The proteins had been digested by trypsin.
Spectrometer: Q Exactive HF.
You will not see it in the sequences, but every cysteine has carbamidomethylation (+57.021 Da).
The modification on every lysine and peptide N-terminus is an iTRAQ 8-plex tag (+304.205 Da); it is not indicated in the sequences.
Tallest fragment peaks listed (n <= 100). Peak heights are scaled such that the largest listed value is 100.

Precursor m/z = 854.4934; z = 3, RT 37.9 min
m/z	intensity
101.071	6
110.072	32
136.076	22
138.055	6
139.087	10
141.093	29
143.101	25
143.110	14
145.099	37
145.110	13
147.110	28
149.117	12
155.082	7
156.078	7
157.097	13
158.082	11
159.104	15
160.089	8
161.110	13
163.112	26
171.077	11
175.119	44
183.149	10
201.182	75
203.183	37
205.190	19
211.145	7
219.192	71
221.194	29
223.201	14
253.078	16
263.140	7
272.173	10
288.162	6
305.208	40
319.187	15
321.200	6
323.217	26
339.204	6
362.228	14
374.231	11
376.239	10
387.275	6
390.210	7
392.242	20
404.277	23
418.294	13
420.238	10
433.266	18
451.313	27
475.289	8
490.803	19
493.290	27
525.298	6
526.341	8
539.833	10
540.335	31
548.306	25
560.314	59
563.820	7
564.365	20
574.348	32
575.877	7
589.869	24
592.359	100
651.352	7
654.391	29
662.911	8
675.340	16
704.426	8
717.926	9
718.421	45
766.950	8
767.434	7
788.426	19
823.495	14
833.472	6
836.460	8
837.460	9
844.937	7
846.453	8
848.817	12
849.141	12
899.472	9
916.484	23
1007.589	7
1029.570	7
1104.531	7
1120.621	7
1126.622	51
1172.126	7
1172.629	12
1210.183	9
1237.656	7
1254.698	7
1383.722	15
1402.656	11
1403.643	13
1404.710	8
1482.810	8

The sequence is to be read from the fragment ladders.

Precursor m/z 854.4934 at 3+ works out to 2560.458 Da neutral mass.

y ladder (C-terminus first), start = water + proton (19.018):
y1 175.119: +156.101 = R
y3 390.210: +215.091 = a gap, perhaps N + T, or Q + S
y5 560.314: +170.104 = a gap, perhaps A + V, or G + L/I
y6 675.340: +115.026 = D
y7 788.426: +113.086 = L/I
y8 916.484: +128.058 = Q
y9 1029.570: +113.086 = L/I
y10 1126.622: +97.052 = P
y11 1254.698: +128.076 = Q
y12 1383.722: +129.024 = E
y13 1482.810: +99.088 = V
From the last y ion to the intact peptide (MH+): 1078.66 = a gap, left open

b ladder, starting at 1.007 for a proton, read from the N-terminus:
b1 433.266: +432.259 = Q with the terminal +304.21
b2 548.306: +115.040 = D

Given the precursor mass, the b ion at 548.306 and the y ion at 1482.810 break bonds that are 531.36 apart: a gap, perhaps K(+304.21) + V

These steps get as far as QD[gap 531.36]VEQPLQLD[gap 170.104][gap 215.091]R, leaving the gaps open. Leu and Ile weigh the same, so both are written L.

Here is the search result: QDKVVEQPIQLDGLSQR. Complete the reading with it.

531.36 Da is K[iTRAQ8plex]V, whose residues add up to 531.369.
170.104 Da is GL, whose residues add up to 170.106.
215.091 Da is SQ, whose residues add up to 215.091.
Total: 2560.443 Da calculated, 2560.458 Da from the precursor.

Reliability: near certain, 99%
Annotation: 175.119 [y1], 390.210 [y3], 560.314 [y5], 675.340 [y6], 788.426 [y7], 916.484 [y8], 1029.570 [y9], 1126.622 [y10], 563.820 [y10++], 1254.698 [y11], 1383.722 [y12], 1482.810 [y13], 1007.589 [y15++], 433.266 [b1], 548.306 [b2], 490.803 [b3++], 540.335 [b4++], 589.869 [b5++], 654.391 [b6++], 718.421 [b7++], 766.950 [b8++], 823.495 [b9++], 899.472 [y8-NH3], 1237.656 [y11-NH3], 848.817 [prec-NH3+++], 339.204 [internal QPI], 101.071 [imm. Q]